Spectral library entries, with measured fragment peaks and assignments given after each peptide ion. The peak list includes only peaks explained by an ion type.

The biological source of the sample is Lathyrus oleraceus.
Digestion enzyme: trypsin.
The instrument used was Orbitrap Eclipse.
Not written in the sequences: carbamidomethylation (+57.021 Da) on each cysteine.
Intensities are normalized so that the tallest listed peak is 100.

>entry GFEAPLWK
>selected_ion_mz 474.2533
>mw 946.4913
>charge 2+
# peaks
> 743.406 ... 27% y6
> 725.397 ... 9% y6-H2O
> 614.365 ... 19% y5
> 597.302 ... 4% b6-H2O
> 543.328 ... 36% y4
> 468.260 ... 3% internal-APLW
> 446.274 ... 4% y3
> 411.224 ... 5% internal-EAPL
> 397.224 ... 5% internal-PLW
> 334.139 ... 4% b3
> 333.192 ... 26% y2
> 316.165 ... 4% y2-NH3
> 315.182 ... 3% y2-H2O
> 282.182 ... 3% internal-APL
> 277.119 ... 2% internal-FE
> 272.168 ... 6% y4^2
> 249.124 ... 4% internal-FE-CO
> 211.144 ... 7% internal-PL
> 205.097 ... 12% b2
> 201.087 ... 2% internal-EA
> 183.149 ... 6% internal-PL-CO
> 177.102 ... 100% a2
> 173.092 ... 3% internal-EA-CO
> 159.092 ... 8% W immonium
> 147.113 ... 13% y1
> 130.086 ... 8% y1-NH3
> 129.102 ... 12% y1-H2O
> 120.081 ... 95% F immonium
> 102.055 ... 5% E immonium
> 86.096 ... 20% L/I immonium
> 84.081 ... 11% K-NH3 immonium
> 84.044 ... 7% E-H2O immonium
Estimated confidence: firm, 99%

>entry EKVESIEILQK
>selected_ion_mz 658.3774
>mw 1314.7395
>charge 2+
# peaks
> 1058.609 ... 81% y9
> 1041.589 ... 7% b9
> 959.541 ... 86% y8
> 941.533 ... 7% y8-H2O
> 910.491 ... 9% b8-H2O
> 830.501 ... 49% y7
> 815.414 ... 7% b7
> 743.468 ... 18% y6
> 649.372 ... 41% prec-H2O^2
> 630.383 ... 22% y5
> 593.857 ... 19% y10^2
> 501.340 ... 20% y4
> 486.254 ... 7% b4
> 468.244 ... 11% b4-H2O
> 459.210 ... 7% internal-ESIE
> 443.249 ... 10% internal-SIEI
> 388.256 ... 32% y3
> 357.213 ... 45% b3
> 339.203 ... 24% b3-H2O
> 330.166 ... 9% internal-ESI
> 275.171 ... 22% y2
> 258.145 ... 38% b2
> 257.161 ... 12% y2-H2O
> 242.150 ... 7% internal-LQ
> 240.134 ... 100% b2-H2O
> 229.119 ... 8% internal-VE
> 201.123 ... 10% internal-SI
> 147.113 ... 20% y1
> 130.086 ... 13% y1-NH3
> 129.102 ... 84% y1-H2O
Estimated confidence: firm, 99%

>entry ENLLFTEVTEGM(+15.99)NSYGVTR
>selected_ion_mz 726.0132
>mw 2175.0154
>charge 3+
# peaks
> 1230.548 ... 59% y11
> 1166.542 ... 38% y11-CH4SO
> 1129.493 ... 35% y10
> 1065.497 ... 44% y10-CH4SO
> 1000.457 ... 95% y9
> 983.417 ... 19% y9-NH3
> 943.429 ... 20% y8
> 936.462 ... 73% y9-CH4SO
> 829.406 ... 19% b7-H2O
> 796.398 ... 100% y7
> 779.383 ... 24% y7-NH3
> 682.357 ... 73% y6
> 665.317 ... 22% y12^2
> 595.319 ... 94% y5
> 452.251 ... 33% b4-H2O
> 432.257 ... 76% y4
> 378.167 ... 26% internal-FTE
> 360.156 ... 21% internal-FTE-H2O
> 357.178 ... 58% b3
> 339.167 ... 51% b3-H2O
> 276.166 ... 33% y2
> 244.094 ... 73% b2
> 231.098 ... 52% internal-TE
> 226.082 ... 41% b2-H2O
> 203.103 ... 22% internal-TE-CO
> 201.123 ... 34% internal-VT
> 175.119 ... 46% y1
> 173.129 ... 24% internal-VT-CO
> 136.075 ... 51% Y immonium
> 120.081 ... 84% F immonium
Estimated confidence: firm, 99%

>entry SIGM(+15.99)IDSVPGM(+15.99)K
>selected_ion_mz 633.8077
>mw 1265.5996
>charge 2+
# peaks
> 1066.490 ... 17% y10
> 1002.493 ... 23% y10-CH4SO
> 862.434 ... 28% y8
> 798.436 ... 13% y8-CH4SO
> 749.351 ... 32% y7
> 685.353 ... 14% y7-CH4SO
> 624.808 ... 3% prec-H2O^2
> 601.808 ... 10% prec-CH4SO^2
> 570.325 ... 5% y6-CH4SO
> 547.291 ... 5% y5
> 448.224 ... 100% y4
> 433.177 ... 5% internal-GM(+15.99)ID
> 430.213 ... 4% y4-H2O
> 405.181 ... 13% b4
> 384.225 ... 40% y4-CH4SO
> 351.171 ... 5% y3
> 318.149 ... 5% internal-IGM(+15.99)
> 302.117 ... 6% internal-PGM(+15.99)
> 294.148 ... 3% y2
> 258.145 ... 19% b3
> 240.135 ... 4% b3-H2O
> 205.064 ... 18% internal-GM(+15.99)
> 201.123 ... 11% b2
> 197.129 ... 7% internal-VP
> 173.129 ... 69% a2
> 171.113 ... 4% internal-IG
> 155.081 ... 4% internal-PG
> 147.113 ... 8% y1
> 143.118 ... 5% internal-IG-CO
> 130.086 ... 4% y1-NH3
> 129.102 ... 15% y1-H2O
Estimated confidence: firm, 99%

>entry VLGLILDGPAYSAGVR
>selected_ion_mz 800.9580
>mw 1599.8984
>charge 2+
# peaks
> 1388.750 ... 12% y14
> 1218.648 ... 43% y12
> 1105.563 ... 92% y11
> 1087.556 ... 5% y11-H2O
> 992.480 ... 70% y10
> 974.470 ... 3% y10-H2O
> 877.452 ... 100% y9
> 820.432 ... 28% y8
> 652.341 ... 6% y6
> 496.350 ... 12% b5
> 489.280 ... 6% y5
> 468.354 ... 9% a5
> 397.281 ... 14% internal-LGLI
> 383.266 ... 32% b4
> 355.270 ... 25% a4
> 284.197 ... 19% internal-LGL
> 270.181 ... 37% b3
> 228.134 ... 4% internal-AGV
> 227.175 ... 3% internal-LI
> 213.160 ... 11% b2
> 199.180 ... 5% internal-LI-CO
> 185.164 ... 13% a2
> 175.119 ... 7% y1
> 171.112 ... 3% internal-LG
> 157.097 ... 3% internal-GV
> 143.118 ... 5% internal-LG-CO
> 136.075 ... 7% Y immonium
> 129.102 ... 6% internal-GV-CO
Estimated confidence: firm, 99%